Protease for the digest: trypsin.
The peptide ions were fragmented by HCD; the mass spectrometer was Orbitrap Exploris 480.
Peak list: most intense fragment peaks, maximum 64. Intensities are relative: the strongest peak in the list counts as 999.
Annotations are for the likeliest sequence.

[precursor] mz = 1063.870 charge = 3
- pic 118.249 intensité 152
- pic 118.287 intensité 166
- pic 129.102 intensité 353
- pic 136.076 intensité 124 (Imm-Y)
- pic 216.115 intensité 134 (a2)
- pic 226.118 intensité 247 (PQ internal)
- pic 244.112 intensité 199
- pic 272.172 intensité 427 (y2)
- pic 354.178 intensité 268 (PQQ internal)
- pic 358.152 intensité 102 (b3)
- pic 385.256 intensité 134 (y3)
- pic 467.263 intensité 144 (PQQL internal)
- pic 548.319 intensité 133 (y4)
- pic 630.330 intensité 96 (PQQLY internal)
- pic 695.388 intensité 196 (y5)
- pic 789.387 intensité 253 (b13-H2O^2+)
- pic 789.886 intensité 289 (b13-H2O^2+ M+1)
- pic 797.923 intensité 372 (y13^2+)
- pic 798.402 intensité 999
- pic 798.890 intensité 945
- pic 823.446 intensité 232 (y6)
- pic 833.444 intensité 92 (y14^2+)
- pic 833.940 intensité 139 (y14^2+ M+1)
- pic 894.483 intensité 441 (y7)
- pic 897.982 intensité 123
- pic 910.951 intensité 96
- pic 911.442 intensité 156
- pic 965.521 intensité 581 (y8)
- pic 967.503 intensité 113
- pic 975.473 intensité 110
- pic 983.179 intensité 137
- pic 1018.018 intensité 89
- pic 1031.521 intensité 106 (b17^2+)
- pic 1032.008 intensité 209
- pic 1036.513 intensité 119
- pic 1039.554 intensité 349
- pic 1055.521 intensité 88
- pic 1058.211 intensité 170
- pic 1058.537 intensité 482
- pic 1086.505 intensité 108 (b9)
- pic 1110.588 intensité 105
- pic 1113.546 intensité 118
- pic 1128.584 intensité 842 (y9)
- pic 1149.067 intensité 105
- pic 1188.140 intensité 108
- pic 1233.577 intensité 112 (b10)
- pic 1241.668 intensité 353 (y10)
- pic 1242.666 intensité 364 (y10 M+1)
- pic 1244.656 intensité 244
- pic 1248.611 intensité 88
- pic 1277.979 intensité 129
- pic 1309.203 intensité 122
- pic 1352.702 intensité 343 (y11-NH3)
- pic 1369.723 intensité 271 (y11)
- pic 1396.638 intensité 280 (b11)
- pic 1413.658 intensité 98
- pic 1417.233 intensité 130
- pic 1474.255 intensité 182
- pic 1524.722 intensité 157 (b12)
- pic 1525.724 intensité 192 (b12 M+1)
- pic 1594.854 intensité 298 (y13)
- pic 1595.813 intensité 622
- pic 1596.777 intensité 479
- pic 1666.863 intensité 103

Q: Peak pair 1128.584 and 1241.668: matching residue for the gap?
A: They sit 113.084 apart, and that matches leucine or isoleucine (L/I) (residue mass 113.084).

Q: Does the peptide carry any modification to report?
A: None to report.

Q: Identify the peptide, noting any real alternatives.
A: GWNESELNRFYKAPQQLYAAQFYIPR [confident]

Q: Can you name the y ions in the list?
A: y2, y3, y4, y5, y6, y7, y8, y9, y10, y11, y13 and y14.